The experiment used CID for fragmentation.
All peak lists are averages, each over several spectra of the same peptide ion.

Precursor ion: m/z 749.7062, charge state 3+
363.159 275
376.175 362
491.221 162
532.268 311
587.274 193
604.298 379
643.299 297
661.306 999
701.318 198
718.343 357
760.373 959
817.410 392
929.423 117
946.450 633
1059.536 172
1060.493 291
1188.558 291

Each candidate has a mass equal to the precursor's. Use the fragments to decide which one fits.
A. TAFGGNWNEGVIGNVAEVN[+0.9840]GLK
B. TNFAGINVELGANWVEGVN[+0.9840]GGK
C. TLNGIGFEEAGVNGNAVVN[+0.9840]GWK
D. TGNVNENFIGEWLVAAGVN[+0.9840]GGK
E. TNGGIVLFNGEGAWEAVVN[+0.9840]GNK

B - TNFAGINVELGANWVEGVN[+0.9840]GGK. The b and y ion matches total 0 for A, 13 for B, 3 for C, 2 for D and 1 for E.

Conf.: 99%
Peak assignments: 661.31 y(7) | 760.37 y(8) | 946.45 b(9) | 817.41 b(8) | 604.30 b(6) | 376.18 y(4) | 718.34 b(7) | 532.27 y(6) | 643.30 y(7)-H2O | 1060.49 y(10) | 1188.56 y(12) | 363.16 b(3) | 701.32 b(7)-NH3 | 587.27 b(6)-NH3 | 1059.54 b(10) | 491.22 b(5) | 929.42 b(9)-NH3